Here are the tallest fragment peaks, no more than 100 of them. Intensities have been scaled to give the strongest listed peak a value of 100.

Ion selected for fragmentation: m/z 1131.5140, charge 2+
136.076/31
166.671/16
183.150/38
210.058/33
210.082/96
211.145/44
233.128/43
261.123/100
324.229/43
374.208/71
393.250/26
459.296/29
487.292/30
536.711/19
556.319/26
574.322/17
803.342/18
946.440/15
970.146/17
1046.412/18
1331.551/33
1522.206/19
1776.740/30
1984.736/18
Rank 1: YPIISIEDGLDENDW(diox)EGHK
Conf.: very weak
Measured neutral mass: 2261.013 Da
Assignments: {"y8": 1046.412, "y11": 1331.551, "b2": 261.123, "b3": 374.208, "b4": 487.292, "b5": 574.322, "b5-H2O": 556.319, "a2": 233.128, "a4": 459.296, "PI-CO internal": 183.150, "PI internal": 211.145, "PII internal": 324.229, "imm. Y": 136.076}

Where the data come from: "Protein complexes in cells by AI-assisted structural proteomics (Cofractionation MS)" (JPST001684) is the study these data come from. The sample was obtained from Bacillus subtilis subsp. subtilis str. 168. Sample conditions: strain: 168. Protein digestion was performed with trypsin. The instrument in this experiment was Q Exactive.